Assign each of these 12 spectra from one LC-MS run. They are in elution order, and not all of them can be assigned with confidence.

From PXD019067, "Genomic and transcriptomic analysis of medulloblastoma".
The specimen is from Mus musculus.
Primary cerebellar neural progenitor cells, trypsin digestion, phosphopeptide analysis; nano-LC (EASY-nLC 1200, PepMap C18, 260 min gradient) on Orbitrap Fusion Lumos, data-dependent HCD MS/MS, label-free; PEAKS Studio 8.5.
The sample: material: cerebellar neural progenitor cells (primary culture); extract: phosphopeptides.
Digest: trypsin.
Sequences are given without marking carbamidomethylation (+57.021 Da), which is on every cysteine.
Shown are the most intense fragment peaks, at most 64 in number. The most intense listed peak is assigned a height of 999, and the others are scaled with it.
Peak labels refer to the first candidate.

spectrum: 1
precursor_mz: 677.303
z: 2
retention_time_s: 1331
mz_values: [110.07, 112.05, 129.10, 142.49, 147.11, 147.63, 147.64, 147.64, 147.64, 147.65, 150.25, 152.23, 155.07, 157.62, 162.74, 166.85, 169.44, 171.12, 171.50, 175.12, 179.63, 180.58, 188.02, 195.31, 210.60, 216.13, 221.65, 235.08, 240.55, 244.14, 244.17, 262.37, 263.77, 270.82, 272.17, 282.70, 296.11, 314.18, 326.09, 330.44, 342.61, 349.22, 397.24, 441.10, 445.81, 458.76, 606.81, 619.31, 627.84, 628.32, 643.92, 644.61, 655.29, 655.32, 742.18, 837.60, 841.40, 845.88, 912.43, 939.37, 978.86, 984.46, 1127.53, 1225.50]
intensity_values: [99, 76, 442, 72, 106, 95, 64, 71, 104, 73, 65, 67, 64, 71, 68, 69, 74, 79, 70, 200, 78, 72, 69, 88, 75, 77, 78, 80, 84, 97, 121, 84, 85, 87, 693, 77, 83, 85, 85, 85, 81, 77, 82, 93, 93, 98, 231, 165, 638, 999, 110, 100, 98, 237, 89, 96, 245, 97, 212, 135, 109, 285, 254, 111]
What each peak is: 175.12 -> y1, 272.17 -> y2, 939.37 -> y8, 1225.50 -> y11, 216.13 -> b2, 912.43 -> y9-H3PO4, 1127.53 -> y11-H3PO4, 655.32 -> b6-NH3, 984.46 -> b10-H3PO4, 628.32 -> precursor-H3PO4²⁺
Rank 1: KSQAWAEGGS[Phospho]PR, 99%
Calculated monoisotopic mass: 1352.5874 Da
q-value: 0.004
Observed mass: 1352.591 Da

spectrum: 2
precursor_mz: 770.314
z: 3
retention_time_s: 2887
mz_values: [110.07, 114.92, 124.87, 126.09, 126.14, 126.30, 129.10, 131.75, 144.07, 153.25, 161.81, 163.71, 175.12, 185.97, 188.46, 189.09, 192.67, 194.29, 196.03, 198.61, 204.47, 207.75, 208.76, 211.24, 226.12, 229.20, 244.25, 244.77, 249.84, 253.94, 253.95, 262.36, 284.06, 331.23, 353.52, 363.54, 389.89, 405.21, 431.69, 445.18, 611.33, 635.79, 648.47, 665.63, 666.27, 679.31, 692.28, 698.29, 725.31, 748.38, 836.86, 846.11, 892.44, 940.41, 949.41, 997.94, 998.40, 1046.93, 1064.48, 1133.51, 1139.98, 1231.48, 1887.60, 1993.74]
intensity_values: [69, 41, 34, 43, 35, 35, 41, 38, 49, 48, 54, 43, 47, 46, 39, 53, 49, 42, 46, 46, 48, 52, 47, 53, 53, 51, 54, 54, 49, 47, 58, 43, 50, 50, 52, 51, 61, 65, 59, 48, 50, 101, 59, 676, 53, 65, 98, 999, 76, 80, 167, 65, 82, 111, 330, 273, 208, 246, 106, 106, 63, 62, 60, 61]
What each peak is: 175.12 -> y1, 405.21 -> y3, 748.38 -> y6, 892.44 -> y8, 1064.48 -> y10, 1231.48 -> y11, 998.40 -> y18²⁺, 1046.93 -> y19²⁺, 698.29 -> y19³⁺, 725.31 -> b7, 1133.51 -> y11-H3PO4, 635.79 -> y12-H3PO4²⁺, 679.31 -> y13-H3PO4²⁺, 836.86 -> y16-H3PO4²⁺, 949.41 -> y18-H3PO4²⁺, 997.94 -> y19-H3PO4²⁺, 189.09 -> a2, 110.07 -> imm. H
Rank 1: DTPPQGEESHS[Phospho]GDGSTLETER, 98%
Calculated monoisotopic mass: 2307.9129 Da
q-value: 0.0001
Observed mass: 2307.920 Da

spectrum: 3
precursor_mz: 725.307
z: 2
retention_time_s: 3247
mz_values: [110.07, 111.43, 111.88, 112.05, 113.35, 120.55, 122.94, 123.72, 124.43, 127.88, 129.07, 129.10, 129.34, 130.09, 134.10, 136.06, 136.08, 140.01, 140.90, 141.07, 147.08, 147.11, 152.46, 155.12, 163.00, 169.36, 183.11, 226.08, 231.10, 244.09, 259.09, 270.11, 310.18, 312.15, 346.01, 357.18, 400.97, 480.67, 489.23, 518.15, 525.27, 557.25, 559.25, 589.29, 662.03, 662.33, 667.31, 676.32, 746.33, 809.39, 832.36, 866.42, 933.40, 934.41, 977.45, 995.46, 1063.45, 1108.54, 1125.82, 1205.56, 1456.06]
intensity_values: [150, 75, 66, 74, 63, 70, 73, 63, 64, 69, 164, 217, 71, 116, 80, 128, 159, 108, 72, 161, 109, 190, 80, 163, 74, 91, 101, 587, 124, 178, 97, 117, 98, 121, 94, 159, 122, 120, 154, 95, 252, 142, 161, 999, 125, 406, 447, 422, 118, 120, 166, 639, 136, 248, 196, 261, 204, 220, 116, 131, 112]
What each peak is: 147.11 -> y1, 310.18 -> y2, 525.27 -> y4, 662.33 -> y5, 809.39 -> y6, 866.42 -> y7, 995.46 -> y8, 1108.54 -> y9, 129.10 -> y1-H2O, 130.09 -> y1-NH3, 977.45 -> y8-H2O, 489.23 -> y8-H2O²⁺, 589.29 -> y10-H3PO4²⁺, 244.09 -> b3-H3PO4, 357.18 -> b4-H3PO4, 147.08 -> a2, 676.32 -> precursor-H3PO4²⁺, 110.07 -> imm. H, 136.08 -> imm. Y
Rank 1: SSS[Phospho]LEGFHSQYK, 90% or S[Phospho]SSLEGFHSQYK, 5%
Calculated monoisotopic mass: 1448.5973 Da
Observed mass: 1448.599 Da

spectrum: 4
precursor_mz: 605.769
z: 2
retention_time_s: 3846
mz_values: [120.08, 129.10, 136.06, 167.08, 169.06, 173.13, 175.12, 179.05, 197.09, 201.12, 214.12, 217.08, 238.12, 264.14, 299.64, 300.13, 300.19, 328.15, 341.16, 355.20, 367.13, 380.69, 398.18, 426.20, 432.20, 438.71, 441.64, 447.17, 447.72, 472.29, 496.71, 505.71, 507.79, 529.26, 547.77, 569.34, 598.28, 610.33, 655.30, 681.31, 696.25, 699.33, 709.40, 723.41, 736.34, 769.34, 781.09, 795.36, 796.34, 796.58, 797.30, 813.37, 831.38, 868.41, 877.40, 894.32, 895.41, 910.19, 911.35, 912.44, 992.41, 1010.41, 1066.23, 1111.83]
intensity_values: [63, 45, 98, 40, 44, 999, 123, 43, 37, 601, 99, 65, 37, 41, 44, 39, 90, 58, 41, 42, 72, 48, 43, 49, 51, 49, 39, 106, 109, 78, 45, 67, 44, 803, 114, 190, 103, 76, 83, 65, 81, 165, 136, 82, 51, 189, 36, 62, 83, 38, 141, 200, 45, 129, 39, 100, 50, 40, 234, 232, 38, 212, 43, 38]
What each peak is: 175.12 -> y1, 432.20 -> y3, 529.26 -> y4, 696.25 -> y5, 797.30 -> y6, 911.35 -> y7, 1010.41 -> y8, 505.71 -> y8²⁺, 201.12 -> b2, 300.19 -> b3, 598.28 -> y5-H3PO4, 299.64 -> y5-H3PO4²⁺, 699.33 -> y6-H3PO4, 813.37 -> y7-H3PO4, 894.32 -> y7-NH3, 447.17 -> y7-H2O²⁺, 912.44 -> y8-H3PO4, 992.41 -> y8-H2O, 496.71 -> y8-H2O²⁺, 173.13 -> a2, 214.12 -> internal-VN
Rank 1: SIVNTS[Phospho]PPCR, 99%
Calculated monoisotopic mass: 1209.5213 Da
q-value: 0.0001
Observed mass: 1209.523 Da

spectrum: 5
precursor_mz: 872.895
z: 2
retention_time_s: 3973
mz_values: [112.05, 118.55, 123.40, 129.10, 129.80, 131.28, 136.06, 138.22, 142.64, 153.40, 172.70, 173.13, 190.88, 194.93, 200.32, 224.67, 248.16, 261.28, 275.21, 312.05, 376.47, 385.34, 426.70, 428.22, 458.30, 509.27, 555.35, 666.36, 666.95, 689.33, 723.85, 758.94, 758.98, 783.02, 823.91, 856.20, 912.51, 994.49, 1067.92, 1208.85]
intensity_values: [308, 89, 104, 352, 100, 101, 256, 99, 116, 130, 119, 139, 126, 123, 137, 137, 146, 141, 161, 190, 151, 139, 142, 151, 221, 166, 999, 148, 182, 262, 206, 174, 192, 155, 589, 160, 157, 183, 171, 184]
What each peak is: 248.16 -> y2, 458.30 -> y4, 555.35 -> y5, 689.33 -> y12²⁺, 129.10 -> y1-H2O, 723.85 -> y13-H3PO4²⁺, 173.13 -> a2, 823.91 -> precursor-H3PO4²⁺
Rank 1: TVS[Phospho]PAKEETS[Phospho]PPLTK, 75% or TVS[Phospho]PAKEET[Phospho]SPPLTK, 10% or T[Phospho]VSPAKEETS[Phospho]PPLTK, 5%
Observed mass: 1743.775 Da

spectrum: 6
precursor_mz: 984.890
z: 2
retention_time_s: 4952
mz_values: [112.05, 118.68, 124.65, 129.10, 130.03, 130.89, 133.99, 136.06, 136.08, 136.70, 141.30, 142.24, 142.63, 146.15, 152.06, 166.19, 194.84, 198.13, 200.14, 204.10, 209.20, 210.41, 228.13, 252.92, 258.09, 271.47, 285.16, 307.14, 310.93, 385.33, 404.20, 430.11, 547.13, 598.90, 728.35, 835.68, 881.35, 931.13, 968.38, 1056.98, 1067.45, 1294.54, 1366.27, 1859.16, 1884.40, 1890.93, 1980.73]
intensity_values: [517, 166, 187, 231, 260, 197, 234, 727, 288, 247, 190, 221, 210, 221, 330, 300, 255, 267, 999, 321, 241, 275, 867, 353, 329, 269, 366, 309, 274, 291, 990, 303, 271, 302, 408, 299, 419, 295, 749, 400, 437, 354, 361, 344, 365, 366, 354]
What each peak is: 307.14 -> y2, 404.20 -> y3, 881.35 -> y7, 968.38 -> y8, 1067.45 -> y9, 228.13 -> b2, 285.16 -> b3, 129.10 -> y1-H2O, 1294.54 -> y12-H3PO4, 200.14 -> a2, 136.08 -> imm. Y
Rank 1: NIGYES[Phospho]ASVSSTCEPCK, 70% or NIGYESAS[Phospho]VSSTCEPCK, 25%
Observed mass: 1967.765 Da

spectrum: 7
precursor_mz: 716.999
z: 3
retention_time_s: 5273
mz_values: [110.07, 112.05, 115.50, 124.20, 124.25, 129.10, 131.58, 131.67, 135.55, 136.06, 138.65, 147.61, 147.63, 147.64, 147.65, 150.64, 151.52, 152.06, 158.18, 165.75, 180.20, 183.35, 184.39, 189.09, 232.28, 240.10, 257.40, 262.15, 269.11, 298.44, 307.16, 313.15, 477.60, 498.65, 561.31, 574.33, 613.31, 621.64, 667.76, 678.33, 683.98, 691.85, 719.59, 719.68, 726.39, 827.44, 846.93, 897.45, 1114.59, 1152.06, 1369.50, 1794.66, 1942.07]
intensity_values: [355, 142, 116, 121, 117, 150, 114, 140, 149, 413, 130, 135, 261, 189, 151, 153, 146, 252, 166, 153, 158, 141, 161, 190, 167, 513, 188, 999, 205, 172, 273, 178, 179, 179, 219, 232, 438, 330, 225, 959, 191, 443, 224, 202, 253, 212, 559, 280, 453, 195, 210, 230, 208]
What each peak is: 262.15 -> y2, 131.58 -> y2²⁺, 613.31 -> y5, 307.16 -> y5²⁺, 726.39 -> y6, 827.44 -> y7, 1114.59 -> y10, 691.85 -> y12²⁺, 846.93 -> y15²⁺, 897.45 -> y16²⁺, 189.09 -> b2, 313.15 -> internal-TPN, 110.07 -> imm. H
Rank 1: STS[Phospho]TPNVHMVSTTLHVDSR, 70% or STST[Phospho]PNVHMVSTTLHVDSR, 15% or S[Phospho]TSTPNVHMVSTTLHVDSR, 10%
Observed mass: 2147.975 Da

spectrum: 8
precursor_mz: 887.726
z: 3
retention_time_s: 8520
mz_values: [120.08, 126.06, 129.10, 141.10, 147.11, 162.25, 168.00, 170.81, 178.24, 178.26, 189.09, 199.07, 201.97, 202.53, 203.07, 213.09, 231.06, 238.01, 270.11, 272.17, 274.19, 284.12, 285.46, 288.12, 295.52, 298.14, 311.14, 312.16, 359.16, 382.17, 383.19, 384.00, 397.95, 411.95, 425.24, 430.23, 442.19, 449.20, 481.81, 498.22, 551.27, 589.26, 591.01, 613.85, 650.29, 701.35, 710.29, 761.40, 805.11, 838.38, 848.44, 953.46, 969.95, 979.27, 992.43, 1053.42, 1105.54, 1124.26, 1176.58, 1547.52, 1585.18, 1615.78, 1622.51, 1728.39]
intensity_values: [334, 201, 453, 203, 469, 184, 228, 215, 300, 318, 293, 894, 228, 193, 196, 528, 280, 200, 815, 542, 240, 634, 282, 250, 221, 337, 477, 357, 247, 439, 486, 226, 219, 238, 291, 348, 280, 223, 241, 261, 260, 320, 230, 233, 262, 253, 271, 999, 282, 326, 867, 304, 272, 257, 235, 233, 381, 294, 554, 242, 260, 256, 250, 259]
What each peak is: 147.11 -> y1, 551.27 -> y5, 761.40 -> y7, 848.44 -> y8, 1105.54 -> y10, 1176.58 -> y11, 701.35 -> y13²⁺, 288.12 -> b3, 359.16 -> b4, 129.10 -> y1-H2O, 199.07 -> b2-H2O, 270.11 -> b3-H2O, 442.19 -> b5-H2O, 589.26 -> b6-H2O, 189.09 -> a2, 120.08 -> imm. F
Rank 1: DTAATFQSVDGS[Phospho]PQAEQSPLESTSK, 50% or DTAATFQS[Phospho]VDGSPQAEQSPLESTSK, 30% or DTAAT[Phospho]FQSVDGSPQAEQSPLESTSK, 10%
Observed mass: 2660.156 Da

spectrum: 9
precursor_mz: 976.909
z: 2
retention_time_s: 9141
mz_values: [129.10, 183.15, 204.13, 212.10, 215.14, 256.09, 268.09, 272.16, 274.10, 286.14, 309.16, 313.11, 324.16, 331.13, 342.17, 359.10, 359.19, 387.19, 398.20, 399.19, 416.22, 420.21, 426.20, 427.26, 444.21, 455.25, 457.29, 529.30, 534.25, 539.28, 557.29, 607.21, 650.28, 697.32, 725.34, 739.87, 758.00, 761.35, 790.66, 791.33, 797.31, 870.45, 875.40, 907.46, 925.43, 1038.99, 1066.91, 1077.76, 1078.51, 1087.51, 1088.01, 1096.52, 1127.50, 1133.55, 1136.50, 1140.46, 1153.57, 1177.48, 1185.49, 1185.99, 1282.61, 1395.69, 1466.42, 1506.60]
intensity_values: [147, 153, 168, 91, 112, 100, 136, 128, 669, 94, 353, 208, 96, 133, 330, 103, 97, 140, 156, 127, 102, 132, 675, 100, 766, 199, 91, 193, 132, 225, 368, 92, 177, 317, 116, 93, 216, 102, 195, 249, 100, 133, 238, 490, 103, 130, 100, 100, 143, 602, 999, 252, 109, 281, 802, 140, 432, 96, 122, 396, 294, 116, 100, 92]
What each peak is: 870.45 -> y7, 1153.57 -> y10, 1282.61 -> y11, 1395.69 -> y12, 739.87 -> y13-H2O²⁺, 359.10 -> b3-H3PO4
Rank 1: S[Phospho]CETLEGPEPVESWPR, 80% or SCET[Phospho]LEGPEPVESWPR, 5%
Observed mass: 1951.803 Da

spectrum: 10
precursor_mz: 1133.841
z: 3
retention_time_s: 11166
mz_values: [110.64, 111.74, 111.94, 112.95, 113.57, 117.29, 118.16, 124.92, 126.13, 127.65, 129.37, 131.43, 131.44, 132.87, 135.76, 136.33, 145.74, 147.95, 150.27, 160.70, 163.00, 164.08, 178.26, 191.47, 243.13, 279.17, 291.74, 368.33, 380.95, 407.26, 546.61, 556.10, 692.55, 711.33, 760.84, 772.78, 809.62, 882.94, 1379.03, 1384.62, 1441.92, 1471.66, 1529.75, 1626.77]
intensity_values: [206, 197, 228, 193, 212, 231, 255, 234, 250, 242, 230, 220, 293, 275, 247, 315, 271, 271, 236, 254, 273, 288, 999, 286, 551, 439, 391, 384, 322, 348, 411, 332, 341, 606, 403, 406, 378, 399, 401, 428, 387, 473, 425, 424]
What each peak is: 711.33 -> y6, 1384.62 -> y12, 1471.66 -> y13, 243.13 -> b2
Rank 1: ELLEEGPQVQPSS[Phospho]EPEVSSTQEDLFDQSSK, 30% or ELLEEGPQVQPS[Phospho]SEPEVSSTQEDLFDQSSK, 30%
Observed mass: 3398.501 Da

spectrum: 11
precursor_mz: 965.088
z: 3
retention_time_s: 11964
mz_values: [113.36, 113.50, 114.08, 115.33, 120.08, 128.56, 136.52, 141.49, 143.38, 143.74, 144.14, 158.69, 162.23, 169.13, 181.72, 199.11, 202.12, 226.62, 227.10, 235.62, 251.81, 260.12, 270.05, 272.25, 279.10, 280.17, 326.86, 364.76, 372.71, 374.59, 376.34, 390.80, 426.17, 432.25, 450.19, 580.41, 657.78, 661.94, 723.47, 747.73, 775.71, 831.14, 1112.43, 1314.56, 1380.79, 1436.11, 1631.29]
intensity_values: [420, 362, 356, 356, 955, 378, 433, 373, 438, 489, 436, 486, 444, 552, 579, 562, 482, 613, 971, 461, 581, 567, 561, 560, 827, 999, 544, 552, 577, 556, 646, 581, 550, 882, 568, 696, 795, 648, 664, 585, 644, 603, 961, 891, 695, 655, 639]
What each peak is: 432.25 -> y4, 1314.56 -> y12, 657.78 -> y12²⁺, 279.10 -> b2, 426.17 -> b3, 1112.43 -> b8, 120.08 -> imm. F
Rank 1: YDFWDQQEPVTVAPEVDTSSS[Phospho]PTSK, 25% or YDFWDQQEPVTVAPEVDTS[Phospho]SSPTSK, 15% or YDFWDQQEPVTVAPEVDT[Phospho]SSSPTSK, 10% or YDFWDQQEPVTVAPEVDTSS[Phospho]SPTSK, 10%
Observed mass: 2892.242 Da

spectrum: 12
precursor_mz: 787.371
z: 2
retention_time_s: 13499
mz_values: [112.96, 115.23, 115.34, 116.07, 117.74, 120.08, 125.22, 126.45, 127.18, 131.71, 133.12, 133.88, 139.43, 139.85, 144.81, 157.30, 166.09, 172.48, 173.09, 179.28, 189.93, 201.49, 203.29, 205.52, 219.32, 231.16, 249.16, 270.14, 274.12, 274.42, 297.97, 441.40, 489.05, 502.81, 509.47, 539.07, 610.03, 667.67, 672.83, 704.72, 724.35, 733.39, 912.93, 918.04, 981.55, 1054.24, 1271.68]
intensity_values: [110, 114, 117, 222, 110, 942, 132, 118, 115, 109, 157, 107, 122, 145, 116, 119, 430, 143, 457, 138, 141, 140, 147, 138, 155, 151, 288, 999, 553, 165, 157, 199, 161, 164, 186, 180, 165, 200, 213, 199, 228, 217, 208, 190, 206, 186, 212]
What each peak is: 116.07 -> y1, 173.09 -> y2, 270.14 -> y3, 274.12 -> b2
Rank 1: SWLSPSVS[Phospho]PPVSPGP, 55% or SWLSPSVSPPVS[Phospho]PGP, 25% or SWLS[Phospho]PSVSPPVSPGP, 5%
Observed mass: 1572.727 Da